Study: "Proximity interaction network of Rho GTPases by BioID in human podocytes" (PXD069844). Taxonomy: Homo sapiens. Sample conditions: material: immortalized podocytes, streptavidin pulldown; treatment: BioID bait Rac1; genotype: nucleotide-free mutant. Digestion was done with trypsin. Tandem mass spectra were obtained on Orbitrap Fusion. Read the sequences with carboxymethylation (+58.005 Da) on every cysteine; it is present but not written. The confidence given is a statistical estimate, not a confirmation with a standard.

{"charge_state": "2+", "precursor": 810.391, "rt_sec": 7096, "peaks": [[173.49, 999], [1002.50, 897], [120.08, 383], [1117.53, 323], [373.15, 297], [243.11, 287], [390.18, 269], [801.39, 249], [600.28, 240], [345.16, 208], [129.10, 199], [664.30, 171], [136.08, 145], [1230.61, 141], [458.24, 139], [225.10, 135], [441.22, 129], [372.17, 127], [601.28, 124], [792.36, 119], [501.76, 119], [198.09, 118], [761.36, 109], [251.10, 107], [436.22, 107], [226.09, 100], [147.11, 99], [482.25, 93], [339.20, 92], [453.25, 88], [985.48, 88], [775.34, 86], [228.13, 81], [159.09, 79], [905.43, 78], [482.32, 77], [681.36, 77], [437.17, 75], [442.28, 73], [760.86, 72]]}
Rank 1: QNFIDPLQNLCEK
Estimated probability: 0.99
Modified residues: only the fixed ones
Monoisotopic mass: 1618.7661 Da
Share of listed intensity explained: 64%
Backbone bonds with an ion: 9 of 12
Measured neutral mass: 1618.767 Da
Residues the ladder does not order: Q1-N2, N9-L10, C11-E12
Annotated peaks:
  147.11 y_1
  437.17 y_3
  664.30 y_5
  792.36 y_6
  905.43 y_7
  1002.50 y_8
  501.76 y_8++
  1117.53 y_9
  1230.61 y_10
  243.11 b_2
  390.18 b_3
  129.10 y_1-H2O
  775.34 y_6-NH3
  985.48 y_8-NH3
  225.10 b_2-H2O
  226.09 b_2-NH3
  372.17 b_3-H2O
  373.15 b_3-NH3
  600.28 b_5-H2O
  801.39 parent-H2O++
  228.13 internal NL
  339.20 internal PLQ
  453.25 internal PLQN
  120.08 immonium F